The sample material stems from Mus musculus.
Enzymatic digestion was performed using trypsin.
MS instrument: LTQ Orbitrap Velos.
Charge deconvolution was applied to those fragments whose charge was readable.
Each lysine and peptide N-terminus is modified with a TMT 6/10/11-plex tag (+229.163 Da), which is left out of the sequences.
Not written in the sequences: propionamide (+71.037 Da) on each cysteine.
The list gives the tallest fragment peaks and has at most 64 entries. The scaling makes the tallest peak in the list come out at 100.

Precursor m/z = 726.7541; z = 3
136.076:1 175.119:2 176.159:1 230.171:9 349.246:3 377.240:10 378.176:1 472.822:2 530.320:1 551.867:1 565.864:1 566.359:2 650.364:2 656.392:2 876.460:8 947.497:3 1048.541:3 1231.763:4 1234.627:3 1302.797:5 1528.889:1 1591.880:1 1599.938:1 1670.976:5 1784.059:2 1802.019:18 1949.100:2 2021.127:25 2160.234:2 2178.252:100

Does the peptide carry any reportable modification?
No, nothing to report.

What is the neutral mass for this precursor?
That works out to 2177.240 Da: (m/z − 1.00728) × 3.

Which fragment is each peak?
y1 175.119 | y6 650.364 | y8 876.460 | y9 947.497 | y10 1048.541 | y11 1234.627 | y12 1591.880 | y14 1802.019 | b1 377.240 | b4++ 472.822 | b5++ 565.864 | b6 1231.763 | b7 1302.797 | b9 1528.889 | b10 1599.938 | b11 1670.976 | b12 1784.059 | y3-NH3 378.176 | a1 349.246 | prec 2178.252 | imm. Y 136.076 | cleaved tag 230.171

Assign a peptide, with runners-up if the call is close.
FPIKWTAPEAALYGR (99%)

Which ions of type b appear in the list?
b1, b4, b5, b6, b7, b9, b10, b11 and b12.

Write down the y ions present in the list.
y1, y6, y8, y9, y10, y11, y12 and y14.

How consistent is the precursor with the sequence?
With a calculated m/z of 726.7540, the error comes to +0.1 ppm.